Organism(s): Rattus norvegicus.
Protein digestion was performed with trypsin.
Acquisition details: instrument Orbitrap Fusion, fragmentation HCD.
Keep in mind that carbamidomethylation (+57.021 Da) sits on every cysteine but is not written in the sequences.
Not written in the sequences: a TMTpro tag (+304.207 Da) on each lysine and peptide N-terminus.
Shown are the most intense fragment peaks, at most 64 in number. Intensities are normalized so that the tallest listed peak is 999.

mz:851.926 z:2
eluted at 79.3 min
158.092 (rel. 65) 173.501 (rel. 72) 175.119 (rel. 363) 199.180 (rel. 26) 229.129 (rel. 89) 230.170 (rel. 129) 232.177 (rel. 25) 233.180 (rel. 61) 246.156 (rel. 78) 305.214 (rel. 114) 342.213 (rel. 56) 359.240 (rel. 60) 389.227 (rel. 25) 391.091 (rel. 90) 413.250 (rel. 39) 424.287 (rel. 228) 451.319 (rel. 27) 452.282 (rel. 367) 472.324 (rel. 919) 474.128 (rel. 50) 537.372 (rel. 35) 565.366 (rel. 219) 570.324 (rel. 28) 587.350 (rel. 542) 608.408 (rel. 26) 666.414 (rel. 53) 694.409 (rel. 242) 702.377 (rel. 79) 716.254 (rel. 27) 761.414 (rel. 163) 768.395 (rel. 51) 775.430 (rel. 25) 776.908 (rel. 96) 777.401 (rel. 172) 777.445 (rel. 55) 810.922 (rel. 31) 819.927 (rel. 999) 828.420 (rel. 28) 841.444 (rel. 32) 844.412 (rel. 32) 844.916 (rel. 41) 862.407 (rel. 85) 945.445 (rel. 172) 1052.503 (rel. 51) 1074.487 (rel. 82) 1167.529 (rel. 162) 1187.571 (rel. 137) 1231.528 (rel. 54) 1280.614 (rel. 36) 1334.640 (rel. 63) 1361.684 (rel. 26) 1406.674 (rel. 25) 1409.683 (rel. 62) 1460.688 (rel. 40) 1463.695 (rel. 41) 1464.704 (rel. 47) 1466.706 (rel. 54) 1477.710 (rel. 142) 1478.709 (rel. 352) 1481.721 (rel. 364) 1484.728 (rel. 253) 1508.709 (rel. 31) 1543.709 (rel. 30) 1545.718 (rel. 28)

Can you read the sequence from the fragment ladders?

With a charge of 2+, the precursor at m/z 851.926 amounts to 1701.837 Da as a neutral molecule.

y ions read from the C-terminal end; the starting point is water plus a proton (19.018):
y1 175.119: +156.101 = R
y2 246.156: +71.037 = A
y3 359.240: +113.084 = L/I
y4 472.324: +113.084 = L/I
y5 587.350: +115.026 = D
y6 702.377: +115.027 = D
y7 862.407: +160.030 = C(+57.02)
Final y -> MH+: 840.44 = a stretch of undetermined residues

b series, N-terminal end first, starting from the mass of a proton (1.007):
b1 452.282: +451.275 = F with the terminal +304.21
b2 565.366: +113.084 = L/I
b3 694.409: +129.043 = E
b4 841.444: +147.035 = M(+15.99)
b? 1231.528: +390.084 = a stretch of undetermined residues

FLEM(+15.99)CDDLLAR is the matched peptide, and its calculated mass is 1701.839 Da. The steps do not tell L from I, so the letters chosen there are not shown by the ladders.

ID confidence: 99%
Fragment matches: 175.119 = y1, 246.156 = y2, 359.240 = y3, 472.324 = y4, 587.350 = y5, 702.377 = y6, 862.407 = y7, 452.282 = b1, 565.366 = b2, 694.409 = b3, 841.444 = b4, 1231.528 = b7, 158.092 = y1-17, 229.129 = y2-17, 342.213 = y3-17, 570.324 = y5-17, 945.445 = y8-64, 1074.487 = y9-64, 1187.571 = y10-64, 777.445 = b4-64, 1052.503 = b6-64, 1167.529 = b7-64, 1280.614 = b8-64, 424.287 = a1, 537.372 = a2, 666.414 = a3, 819.927 = p-64^2+, 391.091 = CDD internal, 305.214 = whole tag